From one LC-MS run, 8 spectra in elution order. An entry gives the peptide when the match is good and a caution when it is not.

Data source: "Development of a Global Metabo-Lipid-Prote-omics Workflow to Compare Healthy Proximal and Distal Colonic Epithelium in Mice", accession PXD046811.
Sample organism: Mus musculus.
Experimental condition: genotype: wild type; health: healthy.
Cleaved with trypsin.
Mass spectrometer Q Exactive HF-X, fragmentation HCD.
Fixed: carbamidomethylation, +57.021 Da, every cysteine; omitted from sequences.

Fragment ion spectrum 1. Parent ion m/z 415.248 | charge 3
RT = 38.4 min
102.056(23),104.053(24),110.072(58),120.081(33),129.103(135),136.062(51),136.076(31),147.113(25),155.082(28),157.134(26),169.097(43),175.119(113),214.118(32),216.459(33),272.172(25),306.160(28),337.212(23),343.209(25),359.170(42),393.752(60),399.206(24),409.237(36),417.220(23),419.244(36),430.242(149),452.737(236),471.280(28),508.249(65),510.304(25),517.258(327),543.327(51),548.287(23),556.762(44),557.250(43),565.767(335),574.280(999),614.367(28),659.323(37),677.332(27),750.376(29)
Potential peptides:
* FRKPTALSAPR	very likely, 90%
Calculated monoisotopic mass: 1242.7197 Da | Intensity explained: 12% | Cleavages seen: 6 of 10 | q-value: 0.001 | Measured neutral mass: 1242.722 Da | Order not fixed by the main ion series: F1-T5
Peak identities: 120.081 is immonium F, 175.119 is y1, 272.172 is y2, 343.209 is y3, 430.242 is y4, 543.327 is y5, 614.367 is y6

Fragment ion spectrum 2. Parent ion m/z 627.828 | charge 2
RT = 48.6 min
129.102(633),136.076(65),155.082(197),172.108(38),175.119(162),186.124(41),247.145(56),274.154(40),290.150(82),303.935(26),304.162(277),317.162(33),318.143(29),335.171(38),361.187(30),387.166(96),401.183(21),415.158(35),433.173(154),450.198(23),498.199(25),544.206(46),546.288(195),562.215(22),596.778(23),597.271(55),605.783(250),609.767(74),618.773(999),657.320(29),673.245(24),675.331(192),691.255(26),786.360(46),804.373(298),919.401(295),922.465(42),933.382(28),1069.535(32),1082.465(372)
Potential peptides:
* GKFSSGITGCIK	toss-up, 60%
Measured neutral mass: 1253.641 Da
Peak identities: 129.102 is y1-H2O, 186.124 is b2, 922.465 is y9, 1069.535 is y10

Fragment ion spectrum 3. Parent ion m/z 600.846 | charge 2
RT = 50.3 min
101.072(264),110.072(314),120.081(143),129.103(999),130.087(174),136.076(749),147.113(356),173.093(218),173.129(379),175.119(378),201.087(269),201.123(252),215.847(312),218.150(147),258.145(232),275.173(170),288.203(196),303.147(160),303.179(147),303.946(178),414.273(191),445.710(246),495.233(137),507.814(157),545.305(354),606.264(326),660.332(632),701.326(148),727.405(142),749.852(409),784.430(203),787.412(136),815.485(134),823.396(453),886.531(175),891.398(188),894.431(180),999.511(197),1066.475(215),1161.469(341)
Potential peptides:
* ADKAEEIIIAK	very likely, 90%
Calculated monoisotopic mass: 1199.6762 Da | Intensity explained: 22% | Cleavages seen: 5 of 10 | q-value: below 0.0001 | Measured neutral mass: 1199.677 Da | Order not fixed by the main ion series: A1-D2, E5-I9
Peak identities: 129.103 is y1-H2O, 130.087 is y1-NH3, 147.113 is y1, 201.123 is y2-NH3, 218.150 is y2, 507.814 is y9^2, 815.485 is y7, 886.531 is y8
Looks chimeric with: QASHAQLGDAYDQEIR [z=3] - 175.119 is y1, 288.203 is y2, 495.233 is b5, 545.305 is y4, 660.332 is y5, 823.396 is y6, 894.431 is y7, 1066.475 is y9

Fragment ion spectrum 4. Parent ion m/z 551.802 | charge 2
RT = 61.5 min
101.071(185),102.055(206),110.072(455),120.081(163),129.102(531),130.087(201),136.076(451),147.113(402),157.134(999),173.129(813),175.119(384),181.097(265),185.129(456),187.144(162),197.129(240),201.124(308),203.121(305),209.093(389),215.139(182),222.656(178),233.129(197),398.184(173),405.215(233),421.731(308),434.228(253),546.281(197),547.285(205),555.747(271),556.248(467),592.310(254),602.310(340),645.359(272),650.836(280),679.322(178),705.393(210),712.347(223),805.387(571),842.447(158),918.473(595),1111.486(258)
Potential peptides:
* AILCNDGLVK	very likely, 90%
Calculated monoisotopic mass: 1101.5852 Da | Intensity explained: 31% | Cleavages seen: 4 of 9 | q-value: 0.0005 | Measured neutral mass: 1101.589 Da | Order not fixed by the main ion series: A1-I2, N5-V9
Peak identities: 129.102 is y1-H2O, 130.087 is y1-NH3, 147.113 is y1, 157.134 is a2, 185.129 is b2, 645.359 is y6, 805.387 is y7, 918.473 is y8

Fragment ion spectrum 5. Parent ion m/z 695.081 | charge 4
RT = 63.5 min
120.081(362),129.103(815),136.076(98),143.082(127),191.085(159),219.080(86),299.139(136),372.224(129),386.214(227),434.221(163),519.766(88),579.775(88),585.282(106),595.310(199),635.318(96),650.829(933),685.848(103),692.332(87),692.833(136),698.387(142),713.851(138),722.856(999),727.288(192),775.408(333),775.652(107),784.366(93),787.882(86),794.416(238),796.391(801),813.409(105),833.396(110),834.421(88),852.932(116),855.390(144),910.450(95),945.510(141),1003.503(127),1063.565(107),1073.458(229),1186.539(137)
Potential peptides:
* SMKPPGGESSDLFGSPEEGISSSKPNR	very likely, 90%
Calculated monoisotopic mass: 2776.2974 Da | Intensity explained: 59% | Cleavages seen: 10 of 26 | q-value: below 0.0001 | Measured neutral mass: 2776.295 Da | Order not fixed by the main ion series: S1-M2, K3-E8, G14-S15, P16-E18, G19-I20, S21-K24, P25-R27
Peak identities: 120.081 is immonium F, 191.085 is a2, 219.080 is b2, 386.214 is y3, 434.221 is y12^3, 650.829 is y12^2, 713.851 is y14-H2O^2, 722.856 is y14^2, 775.408 is y7, 784.366 is b8, 787.882 is y15-NH3^2, 796.391 is y15^2, 852.932 is y16^2, 910.450 is y17^2, 945.510 is y9, 1073.458 is b11, 1186.539 is b12

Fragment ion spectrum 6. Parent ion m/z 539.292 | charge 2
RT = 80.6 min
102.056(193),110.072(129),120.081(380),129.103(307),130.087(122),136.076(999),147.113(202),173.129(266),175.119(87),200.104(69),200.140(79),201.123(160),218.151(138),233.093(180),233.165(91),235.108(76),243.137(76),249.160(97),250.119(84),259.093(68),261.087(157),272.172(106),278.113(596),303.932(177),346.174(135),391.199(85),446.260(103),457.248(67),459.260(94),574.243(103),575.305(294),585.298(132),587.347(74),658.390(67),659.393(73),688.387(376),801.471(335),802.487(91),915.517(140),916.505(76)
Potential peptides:
* KHNGVGGSPPK	toss-up, 60%
* TIRM[Oxidation]ENGIK	long shot, 10%
Different peptides fit this precursor.
Measured neutral mass: 1076.569 Da
Peak identities (top candidate): 110.072 is immonium H, 129.103 is y1-H2O, 130.087 is y1-NH3, 147.113 is y1, 243.137 is y5^2, 575.305 is b6-H2O

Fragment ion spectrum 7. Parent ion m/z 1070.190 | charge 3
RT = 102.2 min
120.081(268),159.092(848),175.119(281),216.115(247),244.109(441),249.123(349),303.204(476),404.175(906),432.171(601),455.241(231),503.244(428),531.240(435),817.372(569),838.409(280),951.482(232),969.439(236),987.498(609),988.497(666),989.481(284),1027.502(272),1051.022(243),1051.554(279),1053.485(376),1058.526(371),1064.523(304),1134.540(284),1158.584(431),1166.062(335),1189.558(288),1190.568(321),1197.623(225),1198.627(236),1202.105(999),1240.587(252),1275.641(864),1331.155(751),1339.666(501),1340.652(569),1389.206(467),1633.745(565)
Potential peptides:
* GMGWVQFSSQEELQNALQQEHHIIDGVK	very likely, 90%
Calculated monoisotopic mass: 3207.5407 Da | Intensity explained: 56% | Cleavages seen: 7 of 27 | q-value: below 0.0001 | Measured neutral mass: 3207.548 Da | Order not fixed by the main ion series: G1-G3, S9-D25, G26-K28
Peak identities: 120.081 is immonium F, 159.092 is immonium W, 216.115 is internal GW-CO, 244.109 is internal GW, 303.204 is y3, 404.175 is a4, 432.171 is b4, 503.244 is a5, 531.240 is b5, 988.497 is y25^3, 1064.523 is prec-NH3^3, 1158.584 is y20^2, 1202.105 is y21^2, 1275.641 is y22^2, 1331.155 is y23-NH3^2, 1339.666 is y23^2, 1389.206 is y24^2

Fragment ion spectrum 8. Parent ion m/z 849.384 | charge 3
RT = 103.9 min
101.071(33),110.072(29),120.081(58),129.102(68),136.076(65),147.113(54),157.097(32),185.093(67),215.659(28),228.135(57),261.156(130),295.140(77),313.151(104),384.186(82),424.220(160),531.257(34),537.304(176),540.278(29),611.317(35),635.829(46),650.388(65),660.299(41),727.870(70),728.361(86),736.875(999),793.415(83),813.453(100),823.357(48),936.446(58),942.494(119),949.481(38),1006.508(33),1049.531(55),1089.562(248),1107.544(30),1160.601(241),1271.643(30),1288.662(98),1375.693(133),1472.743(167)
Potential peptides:
* FGEFCHGCSLLMTGPAMVAGEFK	toss-up, 60%
Measured neutral mass: 2545.130 Da
Peak identities: 110.072 is immonium H, 120.081 is immonium F, 129.102 is y1-H2O, 147.113 is y1, 949.481 is y9, 1006.508 is y10, 1107.544 is y11